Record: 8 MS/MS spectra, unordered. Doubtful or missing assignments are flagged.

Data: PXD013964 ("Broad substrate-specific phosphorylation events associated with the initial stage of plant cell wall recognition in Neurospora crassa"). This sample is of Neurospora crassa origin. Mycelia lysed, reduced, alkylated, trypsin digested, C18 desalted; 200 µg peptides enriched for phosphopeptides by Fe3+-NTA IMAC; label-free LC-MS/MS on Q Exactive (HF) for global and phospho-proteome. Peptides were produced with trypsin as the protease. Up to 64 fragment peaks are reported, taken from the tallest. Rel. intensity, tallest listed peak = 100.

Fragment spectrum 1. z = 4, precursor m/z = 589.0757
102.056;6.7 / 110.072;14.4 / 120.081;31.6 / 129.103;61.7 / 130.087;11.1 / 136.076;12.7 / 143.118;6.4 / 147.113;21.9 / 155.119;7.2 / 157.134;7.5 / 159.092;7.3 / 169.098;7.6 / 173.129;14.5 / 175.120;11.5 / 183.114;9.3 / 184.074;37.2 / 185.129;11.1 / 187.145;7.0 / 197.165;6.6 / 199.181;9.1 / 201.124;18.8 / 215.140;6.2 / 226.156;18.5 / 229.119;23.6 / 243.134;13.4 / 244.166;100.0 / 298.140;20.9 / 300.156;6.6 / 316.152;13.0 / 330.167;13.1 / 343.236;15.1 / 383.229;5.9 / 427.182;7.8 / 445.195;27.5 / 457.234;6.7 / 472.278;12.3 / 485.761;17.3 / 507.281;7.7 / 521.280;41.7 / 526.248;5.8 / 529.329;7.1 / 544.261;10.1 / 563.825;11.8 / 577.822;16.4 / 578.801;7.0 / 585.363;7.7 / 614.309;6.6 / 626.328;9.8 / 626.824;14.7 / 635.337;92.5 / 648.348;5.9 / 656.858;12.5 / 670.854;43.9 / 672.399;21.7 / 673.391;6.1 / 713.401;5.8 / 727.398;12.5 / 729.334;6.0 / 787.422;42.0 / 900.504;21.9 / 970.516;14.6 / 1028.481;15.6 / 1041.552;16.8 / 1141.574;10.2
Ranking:
1. KIMRPATGDALDALLDSIEVPK - 0.99
Interpreted peaks:
* 102.06 = imm. E
* 129.10 = y1-18
* 130.09 = y1-17
* 147.11 = y1
* 157.13 = internal-AL-28
* 169.10 = internal-PA
* 173.13 = internal-SI-28
* 183.11 = internal-SI-18
* 185.13 = internal-AL
* 201.12 = internal-SI
* 215.14 = internal-IE-28
* 226.16 = y2-18
* 229.12 = internal-LD
* 243.13 = internal-IE
* 244.17 = y2
* 298.14 = internal-LDS-18
* 300.16 = internal-DAL
* 316.15 = internal-LDS
* 330.17 = internal-SIE
* 343.24 = y3
* 445.20 = internal-DSIE
* 472.28 = y4
* 485.76 = b9^2+
* 521.28 = b10^2+
* 529.33 = b4
* 577.82 = b11^2+
* 585.36 = y5
* 626.33 = b12-18^2+
* 626.82 = b12-17^2+
* 635.34 = b12^2+
* 670.85 = b13^2+
* 672.40 = y6
* 727.40 = b14^2+
* 787.42 = y7
* 900.50 = y8
* 970.52 = b9
* 1041.55 = b10

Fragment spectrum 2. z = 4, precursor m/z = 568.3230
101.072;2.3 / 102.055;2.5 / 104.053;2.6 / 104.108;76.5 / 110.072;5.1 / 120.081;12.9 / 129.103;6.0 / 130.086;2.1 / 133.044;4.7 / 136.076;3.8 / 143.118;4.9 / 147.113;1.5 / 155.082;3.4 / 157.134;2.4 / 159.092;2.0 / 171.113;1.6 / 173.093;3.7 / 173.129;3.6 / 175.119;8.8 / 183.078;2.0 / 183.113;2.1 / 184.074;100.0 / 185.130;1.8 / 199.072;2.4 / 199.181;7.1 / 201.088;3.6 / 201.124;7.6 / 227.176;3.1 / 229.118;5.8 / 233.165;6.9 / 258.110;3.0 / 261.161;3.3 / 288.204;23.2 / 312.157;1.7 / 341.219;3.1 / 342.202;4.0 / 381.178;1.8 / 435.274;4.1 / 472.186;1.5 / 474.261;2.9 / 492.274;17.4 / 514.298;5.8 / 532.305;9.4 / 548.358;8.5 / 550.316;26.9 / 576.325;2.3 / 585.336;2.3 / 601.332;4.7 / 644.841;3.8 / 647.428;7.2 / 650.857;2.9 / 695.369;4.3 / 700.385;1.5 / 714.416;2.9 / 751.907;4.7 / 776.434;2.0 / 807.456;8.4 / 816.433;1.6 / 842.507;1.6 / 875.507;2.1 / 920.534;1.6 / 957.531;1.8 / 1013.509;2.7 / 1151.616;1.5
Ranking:
1. EALLDLLLTHGHDKISPEIR - 0.90
Interpreted peaks:
* 102.06 = a1
* 110.07 = imm. H
* 173.09 = a2
* 175.12 = y1
* 183.08 = b2-18
* 201.09 = b2
* 288.20 = y2
* 514.30 = y4
* 601.33 = y5
* 644.84 = y11^2+
* 695.37 = y12^2+
* 714.42 = y6
* 751.91 = y13^2+
* 842.51 = y7
* 957.53 = y8
* 1151.62 = y10

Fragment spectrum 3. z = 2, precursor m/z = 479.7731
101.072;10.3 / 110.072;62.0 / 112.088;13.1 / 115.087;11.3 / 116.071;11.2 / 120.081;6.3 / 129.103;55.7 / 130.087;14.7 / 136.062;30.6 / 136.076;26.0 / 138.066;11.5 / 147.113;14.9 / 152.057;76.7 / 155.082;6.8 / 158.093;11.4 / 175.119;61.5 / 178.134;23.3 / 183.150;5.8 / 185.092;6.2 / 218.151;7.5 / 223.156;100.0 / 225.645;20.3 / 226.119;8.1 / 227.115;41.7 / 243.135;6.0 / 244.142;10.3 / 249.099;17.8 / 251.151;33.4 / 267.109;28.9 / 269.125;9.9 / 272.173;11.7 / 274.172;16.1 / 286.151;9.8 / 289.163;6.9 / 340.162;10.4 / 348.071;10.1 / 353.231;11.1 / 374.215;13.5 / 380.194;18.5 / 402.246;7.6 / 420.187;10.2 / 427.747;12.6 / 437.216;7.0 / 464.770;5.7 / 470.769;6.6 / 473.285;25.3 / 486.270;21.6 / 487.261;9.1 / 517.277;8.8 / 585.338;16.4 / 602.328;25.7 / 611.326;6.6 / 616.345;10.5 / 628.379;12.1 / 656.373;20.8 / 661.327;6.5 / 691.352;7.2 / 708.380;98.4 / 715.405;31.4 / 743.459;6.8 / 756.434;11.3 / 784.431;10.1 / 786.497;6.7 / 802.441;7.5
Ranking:
1. SRIEVAQR - 0.99
Interpreted peaks:
* 101.07 = imm. Q
* 112.09 = imm. R-17
* 158.09 = y1-17
* 175.12 = y1
* 227.12 = b2-17
* 244.14 = b2
* 286.15 = y2-17
* 374.22 = y3
* 427.75 = y7-17^2+
* 470.77 = p-18^2+
* 473.29 = y4
* 486.27 = b4
* 585.34 = b5
* 602.33 = y5
* 628.38 = a6
* 656.37 = b6
* 715.41 = y6
* 756.43 = a7
* 784.43 = b7

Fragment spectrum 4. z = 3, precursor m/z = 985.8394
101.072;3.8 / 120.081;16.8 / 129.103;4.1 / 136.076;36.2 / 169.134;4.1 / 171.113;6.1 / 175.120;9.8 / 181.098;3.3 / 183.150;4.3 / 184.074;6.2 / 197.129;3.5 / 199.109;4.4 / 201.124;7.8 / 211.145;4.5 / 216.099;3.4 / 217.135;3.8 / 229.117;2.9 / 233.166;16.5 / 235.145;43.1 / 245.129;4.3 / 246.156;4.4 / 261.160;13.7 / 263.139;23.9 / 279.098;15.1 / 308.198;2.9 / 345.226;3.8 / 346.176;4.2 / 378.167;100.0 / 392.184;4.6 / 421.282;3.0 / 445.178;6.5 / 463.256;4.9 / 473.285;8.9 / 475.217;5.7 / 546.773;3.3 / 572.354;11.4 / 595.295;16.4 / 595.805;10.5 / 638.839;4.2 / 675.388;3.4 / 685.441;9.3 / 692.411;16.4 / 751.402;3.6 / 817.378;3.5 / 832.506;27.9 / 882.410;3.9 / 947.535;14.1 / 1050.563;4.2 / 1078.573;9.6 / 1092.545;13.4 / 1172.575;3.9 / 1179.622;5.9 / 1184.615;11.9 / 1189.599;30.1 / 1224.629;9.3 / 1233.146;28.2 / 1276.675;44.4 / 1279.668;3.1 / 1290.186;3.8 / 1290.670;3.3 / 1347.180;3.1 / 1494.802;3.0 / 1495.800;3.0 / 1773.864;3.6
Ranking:
1. VYDLPPLLRDPNNGDPTMDFLVQVAR - 0.99
Interpreted peaks:
* 101.07 = imm. Q
* 120.08 = imm. F
* 136.08 = imm. Y
* 171.11 = internal-VA
* 175.12 = y1
* 181.10 = internal-PT-18
* 183.15 = internal-LP-28
* 199.11 = internal-PT
* 201.12 = internal-DL-28
* 211.15 = internal-LP
* 229.12 = internal-DL
* 233.17 = internal-FL-28
* 235.15 = a2
* 245.13 = b2-18
* 246.16 = y2
* 261.16 = internal-FL
* 263.14 = b2
* 279.10 = internal-YD
* 308.20 = internal-LPP
* 345.23 = y3
* 378.17 = b3
* 392.18 = internal-YDL
* 421.28 = internal-LPPL
* 445.18 = internal-DPTM
* 473.29 = y4
* 572.35 = y5
* 638.84 = y11^2+
* 685.44 = y6
* 692.41 = internal-PPLLRD
* 832.51 = y7
* 947.54 = y8
* 1078.57 = y9
* 1179.62 = y10
* 1184.62 = y21^2+
* 1224.63 = y22-17^2+
* 1233.15 = y22^2+
* 1276.68 = y11
* 1347.18 = y24^2+
* 1773.86 = y16

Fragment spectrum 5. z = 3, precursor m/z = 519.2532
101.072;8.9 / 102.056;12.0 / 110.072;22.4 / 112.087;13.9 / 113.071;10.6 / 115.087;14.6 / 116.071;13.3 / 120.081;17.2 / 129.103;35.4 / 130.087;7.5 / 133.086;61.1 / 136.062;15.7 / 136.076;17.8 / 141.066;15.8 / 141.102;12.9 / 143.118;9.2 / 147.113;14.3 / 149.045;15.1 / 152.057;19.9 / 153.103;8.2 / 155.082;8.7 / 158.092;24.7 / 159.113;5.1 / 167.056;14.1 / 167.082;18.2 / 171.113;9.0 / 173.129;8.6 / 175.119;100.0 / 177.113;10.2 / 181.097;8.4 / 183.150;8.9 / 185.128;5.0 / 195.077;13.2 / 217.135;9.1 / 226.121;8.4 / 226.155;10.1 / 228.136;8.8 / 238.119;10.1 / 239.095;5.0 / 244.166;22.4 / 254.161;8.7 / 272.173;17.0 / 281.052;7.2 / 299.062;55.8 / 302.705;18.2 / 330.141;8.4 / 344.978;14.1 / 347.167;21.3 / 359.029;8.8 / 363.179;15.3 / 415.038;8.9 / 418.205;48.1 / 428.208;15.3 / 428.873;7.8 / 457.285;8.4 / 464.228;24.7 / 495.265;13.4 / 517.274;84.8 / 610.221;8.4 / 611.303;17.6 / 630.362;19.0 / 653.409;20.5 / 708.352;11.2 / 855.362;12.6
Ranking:
1. KSS(+79.97)ASSLNAIVAGDR - 0.25
2. KSSASS(+79.97)LNAIVAGDR - 0.25
3. KS(+79.97)SASSLNAIVAGDR - 0.20
4. KSSAS(+79.97)SLNAIVAGDR - 0.20
Positional isomers that this scan does not fully resolve.
Interpreted peaks, assuming the first:
* 112.09 = imm. R-17
* 158.09 = y1-17
* 175.12 = y1
* 228.14 = internal-VAG
* 330.14 = y3-17
* 347.17 = y3
* 418.21 = y4
* 517.27 = y5
* 610.22 = b6-18
* 630.36 = y6
* 855.36 = b8

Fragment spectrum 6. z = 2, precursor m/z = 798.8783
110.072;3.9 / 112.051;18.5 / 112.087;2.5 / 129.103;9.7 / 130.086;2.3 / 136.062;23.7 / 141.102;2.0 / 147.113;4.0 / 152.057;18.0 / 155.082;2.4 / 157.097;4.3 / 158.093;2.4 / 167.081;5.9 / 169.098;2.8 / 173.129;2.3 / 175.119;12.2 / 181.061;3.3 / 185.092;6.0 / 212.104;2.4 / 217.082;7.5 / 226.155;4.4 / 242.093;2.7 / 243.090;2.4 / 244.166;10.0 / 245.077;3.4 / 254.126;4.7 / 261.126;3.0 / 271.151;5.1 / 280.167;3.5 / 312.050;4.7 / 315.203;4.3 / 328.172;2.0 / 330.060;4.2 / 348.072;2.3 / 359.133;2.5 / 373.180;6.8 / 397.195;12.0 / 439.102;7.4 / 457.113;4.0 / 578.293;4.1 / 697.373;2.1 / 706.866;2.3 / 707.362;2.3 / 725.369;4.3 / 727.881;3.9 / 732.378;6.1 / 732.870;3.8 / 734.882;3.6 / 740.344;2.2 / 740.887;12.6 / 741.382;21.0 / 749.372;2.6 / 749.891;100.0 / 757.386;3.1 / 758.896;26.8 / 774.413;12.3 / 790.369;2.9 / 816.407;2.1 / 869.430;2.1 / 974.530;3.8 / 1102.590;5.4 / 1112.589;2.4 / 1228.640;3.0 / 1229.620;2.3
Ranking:
1. NRGS(+79.97)GASLPVGGTSTR - 0.90
Interpreted peaks:
* 112.09 = imm. R-17
* 158.09 = y1-17
* 175.12 = y1
* 254.13 = b2-17
* 271.15 = b2
* 328.17 = b3
* 397.20 = b4-98
* 578.29 = y6
* 725.37 = b8-98
* 749.89 = p-98^2+
* 757.39 = y8-17
* 774.41 = y8
* 790.37 = p-17^2+
* 974.53 = y10
* 1102.59 = y12
* 1228.64 = y14-98

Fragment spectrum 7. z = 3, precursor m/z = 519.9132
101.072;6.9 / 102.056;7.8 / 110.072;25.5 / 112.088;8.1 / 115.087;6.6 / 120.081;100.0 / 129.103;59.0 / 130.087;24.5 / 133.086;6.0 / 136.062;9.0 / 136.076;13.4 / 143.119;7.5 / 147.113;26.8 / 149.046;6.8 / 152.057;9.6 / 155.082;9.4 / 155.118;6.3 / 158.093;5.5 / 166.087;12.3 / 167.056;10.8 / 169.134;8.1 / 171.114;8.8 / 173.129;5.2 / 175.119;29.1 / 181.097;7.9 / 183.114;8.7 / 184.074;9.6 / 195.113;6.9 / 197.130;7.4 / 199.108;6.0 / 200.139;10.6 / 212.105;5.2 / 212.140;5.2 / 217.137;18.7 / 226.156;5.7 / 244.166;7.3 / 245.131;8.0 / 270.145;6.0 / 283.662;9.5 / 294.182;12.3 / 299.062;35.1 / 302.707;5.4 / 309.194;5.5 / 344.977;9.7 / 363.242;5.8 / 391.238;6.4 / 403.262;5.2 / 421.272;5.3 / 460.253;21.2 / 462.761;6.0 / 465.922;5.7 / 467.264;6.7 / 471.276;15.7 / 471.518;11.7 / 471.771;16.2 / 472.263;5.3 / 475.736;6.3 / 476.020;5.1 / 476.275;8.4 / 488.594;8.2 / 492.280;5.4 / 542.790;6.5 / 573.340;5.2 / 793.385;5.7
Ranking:
1. RRPSS(+79.97)M(+15.99)PGTPTFK - 0.30
2. RRPSSM(+15.99)PGT(+79.97)PTFK - 0.30
3. RRPS(+79.97)SM(+15.99)PGTPTFK - 0.25
Positional isomers that this scan does not fully resolve.
Interpreted peaks, assuming the first:
* 112.09 = imm. R-17
* 120.08 = imm. F
* 129.10 = y1-18
* 130.09 = y1-17
* 147.11 = y1
* 283.66 = b5-98^2+
* 294.18 = y2
* 492.28 = y4

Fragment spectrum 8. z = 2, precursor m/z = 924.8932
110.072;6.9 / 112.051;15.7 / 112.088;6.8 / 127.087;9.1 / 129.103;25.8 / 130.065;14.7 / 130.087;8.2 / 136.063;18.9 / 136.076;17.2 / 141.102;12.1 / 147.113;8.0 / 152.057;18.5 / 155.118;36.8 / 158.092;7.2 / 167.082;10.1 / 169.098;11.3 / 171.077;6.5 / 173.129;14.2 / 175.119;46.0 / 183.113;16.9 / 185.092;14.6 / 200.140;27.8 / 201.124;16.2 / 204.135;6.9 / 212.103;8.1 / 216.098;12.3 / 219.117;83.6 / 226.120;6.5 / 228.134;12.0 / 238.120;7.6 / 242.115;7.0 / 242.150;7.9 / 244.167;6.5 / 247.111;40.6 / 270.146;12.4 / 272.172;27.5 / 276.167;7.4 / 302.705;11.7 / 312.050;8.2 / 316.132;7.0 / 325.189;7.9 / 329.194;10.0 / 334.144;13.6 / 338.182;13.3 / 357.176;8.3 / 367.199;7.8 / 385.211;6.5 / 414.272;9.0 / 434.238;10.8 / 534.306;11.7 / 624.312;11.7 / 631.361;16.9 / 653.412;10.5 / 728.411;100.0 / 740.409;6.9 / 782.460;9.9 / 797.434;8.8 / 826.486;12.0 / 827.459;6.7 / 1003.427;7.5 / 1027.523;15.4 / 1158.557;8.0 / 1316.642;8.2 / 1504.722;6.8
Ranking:
1. M(+15.99)VSTGTMTES(+79.97)PPPVYR - 0.85
Interpreted peaks:
* 112.09 = imm. R-17
* 136.08 = imm. Y
* 158.09 = y1-17
* 175.12 = y1
* 183.11 = b2-64
* 219.12 = a2
* 247.11 = b2
* 270.15 = b3-64
* 316.13 = b3-18
* 334.14 = b3
* 338.18 = y2
* 534.31 = y4
* 631.36 = y5
* 728.41 = y6
* 797.43 = y7-98
* 1027.52 = y9-98
* 1158.56 = y10-98
* 1316.64 = y12-98
* 1504.72 = y14-98